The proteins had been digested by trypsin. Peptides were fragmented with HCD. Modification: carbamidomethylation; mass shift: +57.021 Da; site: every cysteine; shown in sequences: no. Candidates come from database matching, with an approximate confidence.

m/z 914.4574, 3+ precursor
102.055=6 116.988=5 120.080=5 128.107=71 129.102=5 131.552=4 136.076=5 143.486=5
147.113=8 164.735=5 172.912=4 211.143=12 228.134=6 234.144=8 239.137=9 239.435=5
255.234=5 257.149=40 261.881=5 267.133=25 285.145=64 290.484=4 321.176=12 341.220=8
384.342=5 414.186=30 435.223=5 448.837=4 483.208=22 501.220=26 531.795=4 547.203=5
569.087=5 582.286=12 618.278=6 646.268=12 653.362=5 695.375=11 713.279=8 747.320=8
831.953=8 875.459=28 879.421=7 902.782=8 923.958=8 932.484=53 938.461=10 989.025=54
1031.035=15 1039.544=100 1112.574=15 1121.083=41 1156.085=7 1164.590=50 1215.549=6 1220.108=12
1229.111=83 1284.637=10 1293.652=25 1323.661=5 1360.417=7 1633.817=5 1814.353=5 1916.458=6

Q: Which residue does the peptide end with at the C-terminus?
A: K = lysine.

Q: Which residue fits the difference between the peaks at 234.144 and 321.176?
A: Gap of 87.032 observed, consistent with residue mass 87.032 for serine (S).

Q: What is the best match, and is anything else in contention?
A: (ac)-LEESYTLNSDLARLGVQDLFNSSK
Estimated confidence: 99%

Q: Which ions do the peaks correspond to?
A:
1039.544,y19^2
1229.111,y22^2
128.107,a1
285.145,b2
989.025,y18^2
932.484,y17^2
1164.590,y21^2
1121.083,y20^2
257.149,a2
414.186,b3
875.459,y16^2
501.220,b4
1293.652,y23^2
267.133,b2-H2O
483.208,b4-H2O
1112.574,y20-NH3^2
1031.035,y19-NH3^2
321.176,y3
1220.108,y22-H2O^2
582.286,y5
646.268,b5-H2O
695.375,y6
938.461,y8
1284.637,y23-H2O^2
147.113,y1
923.958,y17-NH3^2
747.320,b6-H2O
234.144,y2
831.953,y15^2
1156.085,y21-NH3^2
102.055,imm. E
228.134,internal LN
129.102,y1-H2O
435.223,y4
136.076,imm. Y
120.080,imm. F